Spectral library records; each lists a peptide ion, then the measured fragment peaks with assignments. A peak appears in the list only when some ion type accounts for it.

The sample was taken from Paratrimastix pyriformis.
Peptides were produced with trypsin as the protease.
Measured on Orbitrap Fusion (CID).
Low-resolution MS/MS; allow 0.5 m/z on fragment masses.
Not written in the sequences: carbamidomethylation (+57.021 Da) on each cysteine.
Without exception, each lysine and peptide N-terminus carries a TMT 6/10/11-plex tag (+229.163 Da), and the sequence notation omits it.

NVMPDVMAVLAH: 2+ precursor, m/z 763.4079
227.15 79 y2
340.23 106 y3
443.28 324 b2
574.34 227 b3
740.37 172 y7
754.26 189 precursor-H2O^2
786.47 232 b5
885.55 302 b6
952.55 97 y9
1016.51 151 b7
1083.61 58 y10
1087.63 347 b8
1186.70 401 b9
1299.89 459 b10
1370.88 999 b11
Conf.: 0.99

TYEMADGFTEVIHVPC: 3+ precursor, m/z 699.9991
276.15 303 y2
375.23 101 y3
477.82 63 y8^2
512.23 200 y4
513.29 38 y4 iso1
614.39 83 b9-H2O^2
623.22 115 b9^2 or b3
625.35 124 y5
626.41 54 y5 iso1
724.28 102 y6
737.58 262 b11^2
794.20 260 b12^2
853.46 63 y7
862.79 472 b13^2
912.26 999 b14^2
954.57 89 y8
955.58 43 y8 iso1
997.37 54 b7
1144.63 40 b8
Conf.: 0.99

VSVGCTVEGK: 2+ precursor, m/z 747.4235
301.31 198 a1
329.33 414 b1
376.34 131 y1
416.32 429 b2
433.31 778 y2
487.40 152 a3
497.32 140 b3-H2O
515.40 332 b3
562.33 403 y3
572.44 205 b4
661.41 247 y4
732.43 228 b5
738.53 558 precursor-H2O^2
762.45 191 y5
922.69 211 y6
932.59 255 b7
979.56 980 y7
1061.74 704 b8
1078.61 266 y8
1118.70 93 b9
1165.73 999 y9
1166.59 155 y9 iso1
Conf.: 0.99

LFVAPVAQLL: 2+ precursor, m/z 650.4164
245.32 182 y2
373.23 141 y3
444.15 174 y4
589.27 428 b3
632.25 266 a4
640.33 340 y6
641.31 999 precursor-H2O^2
660.29 828 b4
856.50 361 b6
857.51 79 b6 iso1
927.33 127 b7
1055.69 791 b8
Conf.: 0.99